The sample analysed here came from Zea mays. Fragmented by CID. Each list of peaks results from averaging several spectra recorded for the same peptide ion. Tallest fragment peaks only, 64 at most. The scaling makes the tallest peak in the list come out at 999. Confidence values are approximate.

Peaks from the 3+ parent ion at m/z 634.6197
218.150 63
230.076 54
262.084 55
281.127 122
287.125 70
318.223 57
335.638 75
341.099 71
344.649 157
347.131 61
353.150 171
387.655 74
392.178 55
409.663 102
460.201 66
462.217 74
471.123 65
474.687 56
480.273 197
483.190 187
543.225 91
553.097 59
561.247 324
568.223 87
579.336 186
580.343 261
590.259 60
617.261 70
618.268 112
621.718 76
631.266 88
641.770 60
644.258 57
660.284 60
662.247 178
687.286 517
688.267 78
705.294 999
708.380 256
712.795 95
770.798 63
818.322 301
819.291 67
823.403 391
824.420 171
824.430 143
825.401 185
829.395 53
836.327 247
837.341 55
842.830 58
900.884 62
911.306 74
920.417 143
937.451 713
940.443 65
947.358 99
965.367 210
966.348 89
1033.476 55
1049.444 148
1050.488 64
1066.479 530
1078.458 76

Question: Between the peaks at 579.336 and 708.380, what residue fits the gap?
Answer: A gap of 129.044 fits glutamate (E), residue mass 129.043.

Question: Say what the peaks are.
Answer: 218.150 y2+ | 230.076 internal-ND | 281.127 b5++ | 287.125 internal-ANT | 344.649 b7-NH3++ | 353.150 b7++ | 392.178 internal-EVY | 409.663 b8-H2O++ | 460.201 b4+ | 474.687 b9-NH3++ | 480.273 y4+ | 483.190 b9++ | 543.225 b5-H2O+ | 561.247 b5+ | 579.336 y5+ | 590.259 y10-H2O++ | 618.268 b6+ | 662.247 b12++ | 687.286 b7-H2O+ | 688.267 b7-NH3+ | 705.294 b7+ | 708.380 y6+ | 712.795 y13-H2O++ | 818.322 b8-H2O+ | 819.291 b8-NH3+ | 823.403 y7+ | 824.420 y7+ isotope | 836.327 b8+ | 837.341 b8+ isotope | 842.830 b15++ | 920.417 y8-NH3+ | 937.451 y8+ | 947.358 b9-H2O+ | 965.367 b9+ | 1049.444 y9-NH3+ | 1066.479 y9+

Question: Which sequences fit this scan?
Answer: HHANTGSMENDEVYVAK
Chance of being right: 99%
Not ruled out: none

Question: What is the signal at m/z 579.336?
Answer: You are looking at y5+ at m/z 579.336, which corresponds to the last 5 residues (VYVAK), charge 1+.

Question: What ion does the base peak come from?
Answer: The peak at m/z 705.294 comes from b7+, that is, the first 7 residues (HHANTGS), charge 1+.